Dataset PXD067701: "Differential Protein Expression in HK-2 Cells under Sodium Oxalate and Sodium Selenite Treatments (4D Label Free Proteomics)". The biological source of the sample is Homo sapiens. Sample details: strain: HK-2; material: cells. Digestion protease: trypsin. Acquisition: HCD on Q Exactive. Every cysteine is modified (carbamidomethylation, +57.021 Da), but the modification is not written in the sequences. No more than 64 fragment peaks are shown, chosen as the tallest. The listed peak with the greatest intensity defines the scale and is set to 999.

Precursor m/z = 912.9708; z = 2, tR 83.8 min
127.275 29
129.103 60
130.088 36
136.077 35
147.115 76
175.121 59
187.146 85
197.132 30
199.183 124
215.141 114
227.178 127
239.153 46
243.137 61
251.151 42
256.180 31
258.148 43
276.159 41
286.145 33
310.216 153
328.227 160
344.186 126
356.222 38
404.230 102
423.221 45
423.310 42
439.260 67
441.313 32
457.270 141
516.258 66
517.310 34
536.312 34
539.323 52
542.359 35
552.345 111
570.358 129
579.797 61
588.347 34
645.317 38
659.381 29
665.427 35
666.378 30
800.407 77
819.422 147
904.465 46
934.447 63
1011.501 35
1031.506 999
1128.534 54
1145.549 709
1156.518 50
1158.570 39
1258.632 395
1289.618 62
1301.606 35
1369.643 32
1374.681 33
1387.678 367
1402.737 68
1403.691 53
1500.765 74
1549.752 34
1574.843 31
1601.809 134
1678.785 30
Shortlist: {"VRPGGGFEPNFMLFEK": "probable"}
Molecular formula: C85H125N21O22S
Calculated mass: 1823.9029 Da
Mass error: +13.2 ppm
Intensity explained: 13%
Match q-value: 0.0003
From protein: Glutathione peroxidase 1 (GPX1, P07203)
Taxon: Homo sapiens
Neutral mass: 1823.927 Da
Specificity: one end was not made by the enzyme
Order not shown by the fragments: V1-R2, P3-G6, F7-E8, P9-N10
Marked peaks: {"y1": 147.115, "y2": 276.159, "y3": 423.221, "y4": 536.312, "y10": 1301.606, "b2": 256.180, "b8": 800.407, "b10": 1011.501, "b11": 1158.570, "b11²⁺": 579.797, "b12": 1289.618, "b12²⁺": 645.317, "b14": 1549.752, "b15": 1678.785, "y1-H2O": 129.103, "y1-NH3": 130.088, "y2-H2O": 258.148, "b2-NH3": 239.153}